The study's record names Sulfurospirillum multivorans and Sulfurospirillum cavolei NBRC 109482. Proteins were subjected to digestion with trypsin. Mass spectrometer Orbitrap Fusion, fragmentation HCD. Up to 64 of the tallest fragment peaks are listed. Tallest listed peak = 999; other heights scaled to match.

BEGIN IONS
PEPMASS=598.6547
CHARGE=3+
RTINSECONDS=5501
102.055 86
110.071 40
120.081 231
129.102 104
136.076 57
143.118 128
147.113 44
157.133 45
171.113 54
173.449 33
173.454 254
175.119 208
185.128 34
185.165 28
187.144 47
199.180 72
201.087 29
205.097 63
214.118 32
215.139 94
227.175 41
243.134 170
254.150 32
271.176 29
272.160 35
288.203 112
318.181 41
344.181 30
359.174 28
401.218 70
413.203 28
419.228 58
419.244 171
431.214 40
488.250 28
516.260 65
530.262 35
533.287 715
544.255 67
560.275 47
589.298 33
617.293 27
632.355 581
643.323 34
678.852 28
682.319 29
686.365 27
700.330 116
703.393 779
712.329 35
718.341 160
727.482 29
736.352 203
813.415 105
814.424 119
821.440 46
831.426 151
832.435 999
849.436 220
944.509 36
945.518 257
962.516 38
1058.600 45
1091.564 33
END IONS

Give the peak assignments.
ion	m/z
y1	175.119
y2	288.203
y3	419.244
y4	533.287
y5	632.355
y6	703.393
y7	832.435
y8	945.518
y9	1058.600
b2	205.097
b3	318.181
b4	419.228
b7	736.352
b8	849.436
b9	962.516
b10	1091.564
y2-NH3	271.176
y4-NH3	516.260
y6-NH3	686.365
y7-H2O	814.424
b4-H2O	401.218
b5-H2O	488.250
b6-H2O	589.298
b7-H2O	718.341
b8-H2O	831.426
b9-H2O	944.509
a8	821.440
int GL-CO	143.118
int GL	171.113
int LT-CO	187.144
int LL-CO	199.180
int EA	201.087
int VN	214.118
int LT	215.139
int LL	227.175
int EL	243.134
int GLT-H2O	254.150
int GLT	272.160
int TEL	344.181
int NML	359.174
int STEL	431.214
Imm-E	102.055
Imm-F	120.081

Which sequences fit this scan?
  FGLTSTELLEAVNMLR (99%)

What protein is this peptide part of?
Arginine decarboxylase (speA, A0AA86AM01, Sulfurospirillum multivorans), residues 203 to 218.

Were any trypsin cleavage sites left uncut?
None present.

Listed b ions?
b2, b3, b4, b7, b8, b9 and b10.